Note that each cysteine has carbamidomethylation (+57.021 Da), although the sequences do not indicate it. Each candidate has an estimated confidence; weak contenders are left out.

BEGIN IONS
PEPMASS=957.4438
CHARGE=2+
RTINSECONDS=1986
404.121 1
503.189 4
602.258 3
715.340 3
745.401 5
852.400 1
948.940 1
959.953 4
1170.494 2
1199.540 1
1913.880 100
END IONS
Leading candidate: N(+0.98)GACVVIHSDDPIMTQR
Match probability: 0.85
Other contenders: other - 0.15
Mods: deamidation on N1; Molecular formula: C78H128N24O28S2; Mass error: -2.1 ppm; Intensity explained: 95%; Bonds covered: 6 of 16; Protein's organism: Caulobacter vibrioides
Peak identities: prec 1913.880, y6 745.401, b5 503.189, b6 602.258, b7 715.340, b4 404.121, b8 852.400, y10 1199.540

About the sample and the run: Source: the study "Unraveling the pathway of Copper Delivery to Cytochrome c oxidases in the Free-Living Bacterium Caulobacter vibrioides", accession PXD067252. Sample origin: Caulobacter vibrioides NA1000. Experimental condition: strain: NA1000; material: whole cells. The peptides come from proteins digested with trypsin. The data come from timsTOF Pro.